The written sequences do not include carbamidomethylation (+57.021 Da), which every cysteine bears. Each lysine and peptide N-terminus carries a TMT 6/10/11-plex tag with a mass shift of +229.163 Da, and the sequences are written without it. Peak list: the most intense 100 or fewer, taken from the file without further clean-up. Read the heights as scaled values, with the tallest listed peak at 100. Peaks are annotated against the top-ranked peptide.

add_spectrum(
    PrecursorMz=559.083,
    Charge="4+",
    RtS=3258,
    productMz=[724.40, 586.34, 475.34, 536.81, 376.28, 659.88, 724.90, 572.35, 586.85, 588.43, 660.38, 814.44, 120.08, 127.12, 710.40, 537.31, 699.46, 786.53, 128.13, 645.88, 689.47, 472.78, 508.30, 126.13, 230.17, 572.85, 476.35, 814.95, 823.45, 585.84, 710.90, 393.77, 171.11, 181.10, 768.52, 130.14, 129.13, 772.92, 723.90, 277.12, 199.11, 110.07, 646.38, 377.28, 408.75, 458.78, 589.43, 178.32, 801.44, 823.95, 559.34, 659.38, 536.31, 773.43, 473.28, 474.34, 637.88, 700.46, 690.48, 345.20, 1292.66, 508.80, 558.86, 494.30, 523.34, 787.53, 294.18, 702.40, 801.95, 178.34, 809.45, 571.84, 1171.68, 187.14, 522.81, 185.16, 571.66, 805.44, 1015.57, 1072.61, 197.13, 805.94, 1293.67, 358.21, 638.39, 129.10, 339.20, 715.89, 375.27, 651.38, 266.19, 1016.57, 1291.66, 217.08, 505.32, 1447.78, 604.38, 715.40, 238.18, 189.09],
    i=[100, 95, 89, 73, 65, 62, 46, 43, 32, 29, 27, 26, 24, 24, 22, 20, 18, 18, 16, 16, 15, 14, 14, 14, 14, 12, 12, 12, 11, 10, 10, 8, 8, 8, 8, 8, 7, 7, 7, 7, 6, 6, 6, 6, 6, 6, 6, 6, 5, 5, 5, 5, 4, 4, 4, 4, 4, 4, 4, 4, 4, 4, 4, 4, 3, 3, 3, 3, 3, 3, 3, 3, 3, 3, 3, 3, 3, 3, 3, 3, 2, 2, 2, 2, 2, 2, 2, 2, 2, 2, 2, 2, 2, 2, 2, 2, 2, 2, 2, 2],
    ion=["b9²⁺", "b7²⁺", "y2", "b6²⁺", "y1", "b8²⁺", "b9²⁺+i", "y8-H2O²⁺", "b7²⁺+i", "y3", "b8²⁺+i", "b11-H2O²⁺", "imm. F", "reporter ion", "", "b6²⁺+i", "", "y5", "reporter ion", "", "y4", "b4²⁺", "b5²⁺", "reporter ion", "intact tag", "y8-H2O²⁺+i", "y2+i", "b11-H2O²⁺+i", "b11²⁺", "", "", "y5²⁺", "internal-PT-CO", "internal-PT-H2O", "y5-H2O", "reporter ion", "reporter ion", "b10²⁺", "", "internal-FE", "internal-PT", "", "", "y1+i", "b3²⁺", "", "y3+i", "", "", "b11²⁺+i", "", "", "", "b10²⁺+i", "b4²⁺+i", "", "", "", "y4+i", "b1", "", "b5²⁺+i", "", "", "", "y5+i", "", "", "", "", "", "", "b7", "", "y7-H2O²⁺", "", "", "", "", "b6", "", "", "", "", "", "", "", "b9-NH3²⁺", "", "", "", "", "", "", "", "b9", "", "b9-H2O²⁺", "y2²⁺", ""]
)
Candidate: DNKQAGVFEPTIVK
Certainty: firm, 99%
Modifications: only the fixed ones
Elemental formula: C93[13C]12H172N21[15N]3O28
Explained intensity: 83%
Measured neutral mass: 2232.303 Da

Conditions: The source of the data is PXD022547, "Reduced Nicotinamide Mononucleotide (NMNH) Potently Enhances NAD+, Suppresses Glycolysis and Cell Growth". Organism: Homo sapiens. Proteins extracted in 8 M urea, reduced, alkylated, trypsin digested 14 h, TMT sixplex labelled, pooled, desalted, HPLC fractionated; nano-LC-MS/MS on Orbitrap Fusion Lumos in data-dependent acquisition. The sample: material: cultured cells. Digestion of the proteins employed trypsin. For these measurements the instrument was Orbitrap Fusion Lumos and fragmentation was done by HCD.